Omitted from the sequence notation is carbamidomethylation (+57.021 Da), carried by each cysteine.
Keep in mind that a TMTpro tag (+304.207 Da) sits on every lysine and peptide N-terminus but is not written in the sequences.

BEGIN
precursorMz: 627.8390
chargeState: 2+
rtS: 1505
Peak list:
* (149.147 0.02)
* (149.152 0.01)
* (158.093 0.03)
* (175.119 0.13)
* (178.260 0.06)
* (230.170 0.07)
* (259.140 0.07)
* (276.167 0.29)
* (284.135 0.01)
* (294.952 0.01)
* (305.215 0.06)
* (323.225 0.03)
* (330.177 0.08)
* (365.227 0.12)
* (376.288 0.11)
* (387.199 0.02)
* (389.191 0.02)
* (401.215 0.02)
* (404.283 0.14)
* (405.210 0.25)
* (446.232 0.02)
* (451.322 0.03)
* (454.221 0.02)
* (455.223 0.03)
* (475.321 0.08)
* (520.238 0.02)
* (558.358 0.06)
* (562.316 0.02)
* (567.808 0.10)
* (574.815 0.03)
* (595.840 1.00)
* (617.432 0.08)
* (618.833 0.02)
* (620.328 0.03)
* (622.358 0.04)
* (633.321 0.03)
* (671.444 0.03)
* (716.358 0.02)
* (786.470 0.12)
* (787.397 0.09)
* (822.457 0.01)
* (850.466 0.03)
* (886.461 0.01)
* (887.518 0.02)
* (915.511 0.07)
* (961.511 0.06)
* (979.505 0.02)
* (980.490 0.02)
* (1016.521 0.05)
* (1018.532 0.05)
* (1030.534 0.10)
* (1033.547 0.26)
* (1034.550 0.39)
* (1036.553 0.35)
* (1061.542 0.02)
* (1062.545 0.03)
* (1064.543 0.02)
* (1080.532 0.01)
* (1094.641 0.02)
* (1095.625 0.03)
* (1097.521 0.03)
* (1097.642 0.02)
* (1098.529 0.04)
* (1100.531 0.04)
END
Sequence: VAM[Oxidation]IDETR (99%)
Molecular formula: C46[13C]7H92N12[15N]2O18S; Intensity explained: 54%; Bonds covered: 7 of 7; Protein: MICOS complex subunit Mic60 (Immt, Q8CAQ8); Residues: 644-651; Organism: Mus musculus; Measured neutral mass: 1253.663 Da
Assignments:
- 158.09: y1-NH3+
- 175.12: y1+
- 259.14: y2-NH3+
- 276.17: y2+
- 305.22: intact tag
- 376.29: a1+
- 387.20: y3-H2O+
- 404.28: b1+
- 405.21: y3+
- 475.32: b2+
- 520.24: y4+
- 558.36: b3-CH4SO+
- 595.84: parent-CH4SO++
- 618.83: parent-H2O++
- 622.36: b3+
- 633.32: y5+
- 671.44: b4-CH4SO+
- 716.36: y6-CH4SO+
- 786.47: b5-CH4SO+
- 787.40: y7-CH4SO+
- 850.47: b5+
- 915.51: b6-CH4SO+
- 979.51: b6+
- 1062.55: b7-H2O+

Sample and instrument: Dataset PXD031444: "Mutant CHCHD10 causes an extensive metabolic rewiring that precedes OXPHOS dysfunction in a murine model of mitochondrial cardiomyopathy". The sample material stems from Mus musculus. Sample details: material: heart. The proteins had been digested by trypsin. The peptide ions were fragmented by HCD; the mass spectrometer was Orbitrap Fusion Lumos.